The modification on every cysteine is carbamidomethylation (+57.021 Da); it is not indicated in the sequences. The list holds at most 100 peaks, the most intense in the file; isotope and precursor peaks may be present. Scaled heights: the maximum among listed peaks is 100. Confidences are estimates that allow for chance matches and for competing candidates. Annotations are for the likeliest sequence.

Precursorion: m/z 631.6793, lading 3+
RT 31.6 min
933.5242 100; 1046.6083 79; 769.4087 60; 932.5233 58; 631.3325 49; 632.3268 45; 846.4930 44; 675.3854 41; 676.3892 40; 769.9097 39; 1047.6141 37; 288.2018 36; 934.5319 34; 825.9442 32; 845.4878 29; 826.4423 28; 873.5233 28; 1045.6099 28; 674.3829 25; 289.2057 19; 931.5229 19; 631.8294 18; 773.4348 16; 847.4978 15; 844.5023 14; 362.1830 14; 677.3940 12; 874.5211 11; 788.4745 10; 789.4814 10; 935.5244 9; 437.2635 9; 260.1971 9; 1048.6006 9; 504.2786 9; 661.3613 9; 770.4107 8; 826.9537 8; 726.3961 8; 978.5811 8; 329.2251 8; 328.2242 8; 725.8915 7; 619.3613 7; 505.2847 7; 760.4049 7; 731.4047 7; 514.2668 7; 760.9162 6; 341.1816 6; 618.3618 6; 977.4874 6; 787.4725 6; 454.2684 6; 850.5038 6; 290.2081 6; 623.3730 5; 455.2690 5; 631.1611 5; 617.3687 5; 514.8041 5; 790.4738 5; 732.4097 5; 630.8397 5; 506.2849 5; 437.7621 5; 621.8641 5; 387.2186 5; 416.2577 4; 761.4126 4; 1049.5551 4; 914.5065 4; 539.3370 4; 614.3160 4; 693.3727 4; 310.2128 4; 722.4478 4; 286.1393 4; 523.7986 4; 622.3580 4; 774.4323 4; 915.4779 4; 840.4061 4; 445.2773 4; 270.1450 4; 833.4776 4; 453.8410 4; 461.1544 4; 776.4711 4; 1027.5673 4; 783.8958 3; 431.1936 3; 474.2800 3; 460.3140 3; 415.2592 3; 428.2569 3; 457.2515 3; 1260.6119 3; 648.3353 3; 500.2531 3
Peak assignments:
260.1971: y2
460.3140: y4
623.3730: y5
722.4478: y6
850.5038: y7
978.5811: y8
539.3370: y9++
661.3613: y11++
725.8915: y12++
769.4087: y13++
825.9442: y14++
833.4776: y7-NH3
760.4049: y13-H2O++
328.2242: a3
726.3961: y12++ isotope
769.9097: y13++ isotope
770.4107: y13++ 2nd isotope
826.4423: y14++ isotope
Putative peptide: EIISEEDVKQVYSILK
Reliability: 99%
Alternative assignments: nothing close
Mods: none; Elemental formula: C85H141N19O29; Monoisotopic mass: 1892.0143 Da; Precursor error: +1.0 ppm; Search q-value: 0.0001; Source protein: CarD family transcriptional regulator (BHS09_12625, A0A4Y6DDX4); Organism: Myxococcus xanthus; Neutral mass: 1892.016 Da; Stretches of unproven order: E1-I2, E6-D7, S13-I14, L15-K16

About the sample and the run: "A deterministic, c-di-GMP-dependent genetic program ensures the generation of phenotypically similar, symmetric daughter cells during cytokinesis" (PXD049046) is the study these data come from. In terms of species, the sample is from Myxococcus xanthus. Sample details: material: cells; treatment: biotin 100 µM and cephalexin 35 µg/ml; time: 4 h; medium: 1% CTT liquid medium; extract: streptavidin enrichment of biotinylated proteins, on-bead tryptic digest. Protein digestion was performed with trypsin. Data were collected with HCD fragmentation on Orbitrap Exploris 480.